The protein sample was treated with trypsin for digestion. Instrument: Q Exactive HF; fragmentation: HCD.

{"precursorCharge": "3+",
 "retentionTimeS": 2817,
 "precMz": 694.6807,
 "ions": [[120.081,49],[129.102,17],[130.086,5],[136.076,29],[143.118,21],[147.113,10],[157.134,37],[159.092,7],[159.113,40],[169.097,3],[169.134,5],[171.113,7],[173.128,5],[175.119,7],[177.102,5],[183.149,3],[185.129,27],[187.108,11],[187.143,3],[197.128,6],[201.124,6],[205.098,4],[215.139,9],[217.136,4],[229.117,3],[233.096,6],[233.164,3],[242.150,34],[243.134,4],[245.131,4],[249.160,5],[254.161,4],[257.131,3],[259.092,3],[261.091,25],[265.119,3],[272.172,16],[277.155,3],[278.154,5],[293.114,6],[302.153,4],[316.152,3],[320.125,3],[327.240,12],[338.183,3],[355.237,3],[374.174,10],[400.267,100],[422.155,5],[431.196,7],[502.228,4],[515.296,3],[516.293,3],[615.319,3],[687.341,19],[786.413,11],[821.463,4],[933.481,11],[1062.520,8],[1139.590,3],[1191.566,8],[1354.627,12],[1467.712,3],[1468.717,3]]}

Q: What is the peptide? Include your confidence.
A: LAGIMEIYEEFVGDDPRK (confidence 0.99)

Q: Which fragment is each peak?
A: y3 at 400.27, immonium F at 120.08, a2 at 157.13, b3 at 242.15, immonium Y at 136.08, b2 at 185.13, internal ME at 261.09, internal GI-28 at 143.12, y6 at 687.34, y1-18 at 129.10, y11 at 1354.63, a4 at 327.24, y7 at 786.41, y8 at 933.48, internal IME at 374.17, y1 at 147.11, internal EI-28 at 215.14, y10 at 1191.57, y9 at 1062.52, internal GIME at 431.20, internal GI at 171.11, internal YE at 293.11, internal ME-28 at 233.10, internal YEE at 422.16, y1-17 at 130.09, internal IY-28 at 249.16, internal EI at 243.13, internal GIM at 302.15, internal PR at 254.16, internal IM-28 at 217.14, internal IM at 245.13, y12 isotope at 1468.72, y12 at 1467.71, b6 at 615.32, y4 at 515.30, internal EE at 259.09, internal IY at 277.16, b4 at 355.24, internal YE-28 at 265.12